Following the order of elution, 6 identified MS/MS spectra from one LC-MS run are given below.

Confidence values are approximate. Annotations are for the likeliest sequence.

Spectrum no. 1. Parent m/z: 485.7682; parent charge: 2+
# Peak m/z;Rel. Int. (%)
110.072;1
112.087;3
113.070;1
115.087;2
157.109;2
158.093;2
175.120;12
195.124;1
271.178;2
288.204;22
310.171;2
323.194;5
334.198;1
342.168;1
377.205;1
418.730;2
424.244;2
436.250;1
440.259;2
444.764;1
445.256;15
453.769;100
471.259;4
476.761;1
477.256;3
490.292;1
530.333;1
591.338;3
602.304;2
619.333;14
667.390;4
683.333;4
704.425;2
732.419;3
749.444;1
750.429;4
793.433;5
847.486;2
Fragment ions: 110.07 H immonium | 112.09 R-NH3 immonium | 157.11 y1-H2O | 158.09 y1-NH3 | 175.12 y1 | 271.18 y2-NH3 | 288.20 y2 | 334.20 y5^2 | 342.17 b5^2 | 377.21 b3-CH4SO | 453.77 precursor-CH4SO^2 | 476.76 precursor-H2O^2 | 477.26 precursor-NH3^2 | 490.29 b4-CH4SO | 530.33 y4 | 619.33 b5-CH4SO | 667.39 y5 | 683.33 b5 | 732.42 b6-CH4SO | 750.43 y6-CH4SO
Best candidate: RM(ox)HLELR
Reliability: near certain, 99%
Competing matches: none
Calculated mass: 969.5178 Da; Mass error: +4.1 ppm; Backbone bonds with an ion: 4 of 6; From protein: Triacylglycerol hydrolase DDHD2 (DDHD2, O94830); Measured neutral mass: 969.522 Da

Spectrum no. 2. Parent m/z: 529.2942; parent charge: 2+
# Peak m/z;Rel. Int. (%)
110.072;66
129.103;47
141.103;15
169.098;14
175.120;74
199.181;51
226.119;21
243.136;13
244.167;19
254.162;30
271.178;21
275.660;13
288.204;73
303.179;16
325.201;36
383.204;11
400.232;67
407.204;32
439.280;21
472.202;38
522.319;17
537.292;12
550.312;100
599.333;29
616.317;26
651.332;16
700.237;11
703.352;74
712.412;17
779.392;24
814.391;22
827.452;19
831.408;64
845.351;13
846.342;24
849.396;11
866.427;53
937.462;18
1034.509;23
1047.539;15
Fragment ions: 175.12 y1 | 199.18 a2 | 303.18 y2 | 407.20 y7-H2O^2 | 616.32 y5 | 703.35 y6 | 814.39 y7-NH3 | 831.41 y7
Best candidate: LLQSGQQQR
Reliability: near certain, 99%
Competing matches: none
Calculated mass: 1056.5676 Da; Mass error: +5.9 ppm; Backbone bonds with an ion: 5 of 8; From protein: AP-4 complex accessory subunit RUSC2 (RUSC2, Q8N2Y8); Measured neutral mass: 1056.574 Da

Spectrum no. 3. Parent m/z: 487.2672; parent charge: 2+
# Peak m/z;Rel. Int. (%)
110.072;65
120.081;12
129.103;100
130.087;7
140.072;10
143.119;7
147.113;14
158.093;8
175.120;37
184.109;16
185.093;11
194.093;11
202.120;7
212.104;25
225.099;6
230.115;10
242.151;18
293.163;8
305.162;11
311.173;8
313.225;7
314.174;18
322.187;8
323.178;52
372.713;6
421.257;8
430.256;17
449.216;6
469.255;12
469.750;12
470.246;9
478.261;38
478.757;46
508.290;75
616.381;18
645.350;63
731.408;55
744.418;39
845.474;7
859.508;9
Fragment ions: 110.07 H immonium | 120.08 F immonium | 158.09 y1-NH3 | 175.12 y1 | 202.12 a2 | 212.10 b2-H2O | 225.10 int. HS | 230.12 b2 | 305.16 y2-NH3 | 311.17 b3-H2O | 314.17 y5-H2O^2 | 322.19 y2 | 323.18 y5^2 | 372.71 y6^2 | 421.26 y3 | 449.22 b4-NH3 | 478.26 precursor-H2O^2 | 478.76 precursor-NH3^2 | 508.29 y4 | 645.35 y5 | 744.42 y6 | 845.47 y7
Best candidate: QTVHSVFR
Reliability: near certain, 99%
Competing matches: none
Calculated mass: 972.5141 Da; Mass error: +5.9 ppm; Backbone bonds with an ion: 7 of 7; From protein: ATP-binding cassette sub-family D member 3 (ABCD3, P28288); Measured neutral mass: 972.520 Da

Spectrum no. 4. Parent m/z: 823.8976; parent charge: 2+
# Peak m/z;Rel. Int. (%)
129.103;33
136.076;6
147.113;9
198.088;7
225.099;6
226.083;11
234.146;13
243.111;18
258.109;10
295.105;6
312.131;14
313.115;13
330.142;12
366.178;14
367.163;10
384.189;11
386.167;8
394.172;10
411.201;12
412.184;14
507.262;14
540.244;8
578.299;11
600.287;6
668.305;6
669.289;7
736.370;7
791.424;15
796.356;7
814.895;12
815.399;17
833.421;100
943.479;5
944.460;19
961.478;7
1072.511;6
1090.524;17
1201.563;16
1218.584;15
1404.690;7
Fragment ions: 129.10 y1-H2O | 147.11 y1 | 225.10 b2-H2O | 226.08 b2-NH3 | 234.15 y2 | 243.11 b2 | 258.11 int. QE | 312.13 b3-H2O | 313.12 b3-NH3 | 330.14 b3 | 384.19 int. QPGT | 386.17 int. QEQ | 411.20 b4-H2O | 412.18 b4-NH3 | 507.26 y4 | 540.24 b5-NH3 | 578.30 y5 | 600.29 int. PGTAC(cam)L | 668.31 b6-H2O | 669.29 b6-NH3 | 736.37 y7 | 796.36 b7-H2O | 814.90 precursor-H2O^2 | 815.40 precursor-H2O^2 13C | 833.42 y8 | 943.48 y9-H2O | 944.46 y9-NH3 | 961.48 y9 | 1072.51 y10-H2O | 1090.52 y10 | 1201.56 y11-NH3 | 1218.58 y11 | 1404.69 y13
Best candidate: QNSVQEQPGTAC(cam)LSK
Reliability: near certain, 99%
Competing matches: none
Calculated mass: 1645.7730 Da; Mass error: +4.7 ppm; Backbone bonds with an ion: 11 of 14; From protein: Anillin (ANLN, Q9NQW6); Measured neutral mass: 1645.781 Da

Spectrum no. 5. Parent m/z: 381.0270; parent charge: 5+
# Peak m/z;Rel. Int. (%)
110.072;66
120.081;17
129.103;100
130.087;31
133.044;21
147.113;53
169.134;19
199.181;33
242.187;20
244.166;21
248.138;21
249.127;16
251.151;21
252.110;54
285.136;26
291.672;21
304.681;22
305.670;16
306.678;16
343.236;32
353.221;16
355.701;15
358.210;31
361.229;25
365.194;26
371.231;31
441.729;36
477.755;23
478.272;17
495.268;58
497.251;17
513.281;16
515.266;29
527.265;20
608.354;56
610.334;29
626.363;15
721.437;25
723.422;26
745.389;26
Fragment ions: 110.07 H immonium | 129.10 y1-H2O | 130.09 y1-NH3 | 147.11 y1 | 242.19 b2 | 244.17 y2 | 248.14 y4^2 | 251.15 int. LH | 252.11 int. HN | 304.68 y5^2 | 343.24 a3 | 353.22 b3-H2O | 358.21 y3 | 365.19 int. LHN | 371.23 b3 | 477.76 b8^2 | 495.27 y4 | 497.25 int. PNRE | 513.28 int. NREI | 608.35 y5 | 610.33 int. PNREI | 721.44 y6 | 723.42 int. PNREII
Best candidate: KLESPNREIIILHNPK
Reliability: near certain, 99%
Competing matches: none
Calculated mass: 1900.0894 Da; Mass error: +4.8 ppm; Backbone bonds with an ion: 9 of 15; From protein: Triacylglycerol hydrolase DDHD2 (DDHD2, O94830); Measured neutral mass: 1900.099 Da

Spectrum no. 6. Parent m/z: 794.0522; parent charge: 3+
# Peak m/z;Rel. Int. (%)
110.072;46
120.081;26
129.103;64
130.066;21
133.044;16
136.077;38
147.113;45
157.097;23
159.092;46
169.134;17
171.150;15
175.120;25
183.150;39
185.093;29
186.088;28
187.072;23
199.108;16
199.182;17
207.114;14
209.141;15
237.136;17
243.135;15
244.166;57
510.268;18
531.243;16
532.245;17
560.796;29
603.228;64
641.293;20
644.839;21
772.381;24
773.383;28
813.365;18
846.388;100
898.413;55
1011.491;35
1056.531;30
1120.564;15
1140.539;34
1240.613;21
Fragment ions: 110.07 H immonium | 129.10 y1-H2O | 147.11 y1 | 157.10 int. PS-CO | 159.09 W immonium | 185.09 int. PS | 243.14 int. LE | 244.17 y2 | 603.23 int. PSSSED | 641.29 b6 | 846.39 y8 | 898.41 b8 | 1011.49 b9 | 1056.53 y10 | 1140.54 b10 | 1240.61 y12
Best candidate: SSLHTDWALEPSPLPSSSEDPK
Reliability: very likely, 90%
Competing matches: none
Calculated mass: 2379.1230 Da; Mass error: +4.9 ppm; Backbone bonds with an ion: 8 of 21; From protein: Rho GTPase-activating protein 22 (ARHGAP22, Q7Z5H3); Measured neutral mass: 2379.135 Da

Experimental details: Origin (species): Homo sapiens. Sample conditions: strain: 293T; material: cell lysate; genotype: FLAG-DDHD2 overexpression; treatment: oleic acid; extract: anti-FLAG immunoprecipitation. The peptides result from digestion with trypsin. Tandem mass spectra were obtained on Orbitrap Fusion Lumos by means of HCD fragmentation.